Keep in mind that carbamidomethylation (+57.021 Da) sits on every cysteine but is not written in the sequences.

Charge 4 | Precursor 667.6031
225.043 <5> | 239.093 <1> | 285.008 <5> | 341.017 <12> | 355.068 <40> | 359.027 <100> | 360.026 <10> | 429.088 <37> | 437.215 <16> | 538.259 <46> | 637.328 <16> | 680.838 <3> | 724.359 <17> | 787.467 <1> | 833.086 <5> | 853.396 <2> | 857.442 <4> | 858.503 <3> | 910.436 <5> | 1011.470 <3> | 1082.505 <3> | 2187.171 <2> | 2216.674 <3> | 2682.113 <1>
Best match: VAEGEFLKIEKLEVATGESVTFDR
Est. probability: 0.90
Modifications: none | Share of listed intensity explained: 32% | Backbone bonds with an ion: 7 of 23 | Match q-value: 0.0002 | Protein match: Large ribosomal subunit protein bL21 (rplU, Q88Q10) | Protein positions: 15-38 | Species: Pseudomonas putida | Order not shown by the fragments: V1-V14, T16-G17, F22-R24
Identified fragments:
m/z 437.215: y3
m/z 538.259: y4
m/z 637.328: y5
m/z 724.359: y6
m/z 853.396: y7
m/z 857.442: b8-NH3
m/z 1011.470: y9
m/z 1082.505: y10

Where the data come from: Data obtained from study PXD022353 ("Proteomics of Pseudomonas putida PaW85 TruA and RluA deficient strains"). The sample was obtained from Pseudomonas putida KT2440. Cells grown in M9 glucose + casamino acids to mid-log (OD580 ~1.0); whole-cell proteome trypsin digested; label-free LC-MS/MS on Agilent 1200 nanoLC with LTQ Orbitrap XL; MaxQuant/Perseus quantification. Sample details: strain: PaW85 (KT2440 isogenic); material: whole cells; genotype: rluA deletion; medium: M9 glucose + casamino acids; time: mid-log phase. Digest: trypsin. Spectra from LTQ Orbitrap XL.